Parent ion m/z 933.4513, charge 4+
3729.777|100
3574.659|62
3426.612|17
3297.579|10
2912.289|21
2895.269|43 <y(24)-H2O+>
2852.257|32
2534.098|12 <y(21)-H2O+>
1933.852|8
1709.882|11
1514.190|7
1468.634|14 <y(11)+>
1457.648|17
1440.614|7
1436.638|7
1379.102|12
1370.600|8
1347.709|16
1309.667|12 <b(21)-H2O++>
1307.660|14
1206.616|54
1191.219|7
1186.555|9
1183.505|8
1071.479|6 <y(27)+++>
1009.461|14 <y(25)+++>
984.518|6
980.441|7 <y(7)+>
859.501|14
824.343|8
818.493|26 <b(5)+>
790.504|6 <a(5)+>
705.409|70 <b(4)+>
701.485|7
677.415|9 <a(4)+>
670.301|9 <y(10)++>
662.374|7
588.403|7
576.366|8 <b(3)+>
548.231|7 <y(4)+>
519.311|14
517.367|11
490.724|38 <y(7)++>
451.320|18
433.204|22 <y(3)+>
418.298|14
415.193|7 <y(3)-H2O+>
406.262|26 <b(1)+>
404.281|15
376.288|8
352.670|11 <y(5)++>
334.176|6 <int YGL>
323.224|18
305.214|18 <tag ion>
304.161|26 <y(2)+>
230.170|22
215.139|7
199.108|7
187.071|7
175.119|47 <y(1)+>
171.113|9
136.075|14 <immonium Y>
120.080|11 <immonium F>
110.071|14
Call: [TMTpro]-TLGEIPTYGLAGNREEQEELMDFERDEER [probable]
Explained intensity: 42% | Source protein: U4/U6.U5 tri-snRNP-associated protein 1 (Sart1, Q9Z315) | Position in protein: 568-596 | Protein's organism: Mus musculus | Precursor neutral mass: 3729.776 Da | Order not fixed by the main ion series: P6-E18, L20-D22, F23-E24

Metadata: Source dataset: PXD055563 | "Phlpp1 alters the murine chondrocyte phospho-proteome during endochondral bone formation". The sample was prepared from Mus musculus. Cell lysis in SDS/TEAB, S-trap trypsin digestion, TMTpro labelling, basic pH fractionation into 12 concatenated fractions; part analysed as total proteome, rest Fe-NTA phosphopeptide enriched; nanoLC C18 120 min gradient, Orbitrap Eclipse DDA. Recorded for this sample: material: chondrocytes; extract: total protein (unenriched); fraction: 06. Enzyme: trypsin.